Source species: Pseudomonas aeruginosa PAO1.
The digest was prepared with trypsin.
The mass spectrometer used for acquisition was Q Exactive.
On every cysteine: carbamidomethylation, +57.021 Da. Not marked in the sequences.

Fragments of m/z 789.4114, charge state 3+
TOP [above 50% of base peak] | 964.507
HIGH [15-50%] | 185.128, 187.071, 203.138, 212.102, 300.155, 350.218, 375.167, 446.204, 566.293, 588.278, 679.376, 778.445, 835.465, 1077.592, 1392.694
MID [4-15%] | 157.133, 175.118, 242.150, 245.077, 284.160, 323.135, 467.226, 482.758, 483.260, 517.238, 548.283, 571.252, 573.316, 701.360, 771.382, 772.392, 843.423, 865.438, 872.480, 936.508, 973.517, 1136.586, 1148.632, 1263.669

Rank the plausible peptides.
VLHSELVGEIADEPNYAAALAAL, near certain

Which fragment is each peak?
m/z 185.13: y2-H2O
m/z 187.07: GE internal
m/z 203.14: y2
m/z 212.10: PN internal
m/z 245.08: DE internal
m/z 300.16: GEI internal
m/z 350.22: b3
m/z 375.17: PNY internal
m/z 446.20: PNYA internal
m/z 467.23: LHSE internal
m/z 482.76: b9++
m/z 483.26: b9++ isotope
m/z 517.24: PNYAA internal
m/z 548.28: b5-H2O
m/z 566.29: b5
m/z 588.28: PNYAAA internal
m/z 679.38: b6
m/z 778.45: b7
m/z 835.47: b8
m/z 936.51: a9
m/z 964.51: b9
m/z 1077.59: b10
m/z 1148.63: b11
m/z 1392.69: b13